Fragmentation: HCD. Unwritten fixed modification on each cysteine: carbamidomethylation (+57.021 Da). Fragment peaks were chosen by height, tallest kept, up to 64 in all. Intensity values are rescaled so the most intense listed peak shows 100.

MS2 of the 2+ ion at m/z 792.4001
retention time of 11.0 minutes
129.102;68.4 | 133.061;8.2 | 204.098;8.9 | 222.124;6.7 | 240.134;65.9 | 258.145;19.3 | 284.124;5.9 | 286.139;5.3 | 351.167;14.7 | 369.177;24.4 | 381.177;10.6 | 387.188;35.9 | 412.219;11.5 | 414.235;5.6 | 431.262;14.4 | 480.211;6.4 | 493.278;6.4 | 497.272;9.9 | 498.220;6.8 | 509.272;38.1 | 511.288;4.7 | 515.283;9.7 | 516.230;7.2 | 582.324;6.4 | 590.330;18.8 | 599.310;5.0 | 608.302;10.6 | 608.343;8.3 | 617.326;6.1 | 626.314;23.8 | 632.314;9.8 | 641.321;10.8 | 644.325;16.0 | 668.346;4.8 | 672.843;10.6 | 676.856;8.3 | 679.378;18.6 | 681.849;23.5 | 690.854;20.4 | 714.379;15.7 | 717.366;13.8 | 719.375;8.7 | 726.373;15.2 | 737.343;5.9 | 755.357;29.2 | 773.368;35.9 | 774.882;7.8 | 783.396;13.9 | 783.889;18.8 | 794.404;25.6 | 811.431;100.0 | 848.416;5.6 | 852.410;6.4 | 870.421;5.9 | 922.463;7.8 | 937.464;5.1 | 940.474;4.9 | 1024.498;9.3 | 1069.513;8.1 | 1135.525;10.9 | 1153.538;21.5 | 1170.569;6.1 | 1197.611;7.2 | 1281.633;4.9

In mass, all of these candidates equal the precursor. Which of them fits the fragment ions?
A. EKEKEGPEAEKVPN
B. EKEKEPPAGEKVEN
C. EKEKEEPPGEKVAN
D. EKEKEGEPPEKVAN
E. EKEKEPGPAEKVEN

EKEKEEPPGEKVAN, option C. The b and y ion matches total 10 for A, 10 for B, 22 for C, 17 for D and 10 for E.

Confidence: 99%
Fragment ions: 133.06 is y1; 204.10 is y2; 240.13 is b2-H2O; 258.15 is b2; 284.12 is PGE internal; 286.14 is y3-NH3; 369.18 is b3-H2O; 381.18 is EPPG internal; 387.19 is b3; 412.22 is PGEK internal; 414.24 is y4-NH3; 431.26 is y4; 497.27 is b4-H2O; 509.27 is PPGEK internal; 511.29 is PGEKV internal; 515.28 is b4; 516.23 is EKEE internal; 582.32 is PGEKVA internal; 599.31 is y11²⁺; 608.34 is PPGEKV internal; 617.33 is y6; 626.31 is b5-H2O; 632.31 is b11-H2O²⁺; 641.32 is b11²⁺; 644.33 is b5; 681.85 is b12-H2O²⁺; 690.85 is b12²⁺; 714.38 is y7; 717.37 is b13-H2O²⁺; 726.37 is b13²⁺; 755.36 is b6-H2O; 773.37 is b6; 783.40 is prec-H2O²⁺; 783.89 is prec-NH3²⁺; 794.40 is y8-NH3; 811.43 is y8; 852.41 is b7-H2O; 870.42 is b7; 922.46 is y9-H2O; 940.47 is y9; 1024.50 is b9; 1069.51 is y10; 1135.53 is b10-H2O; 1153.54 is b10; 1197.61 is y11; 1281.63 is b11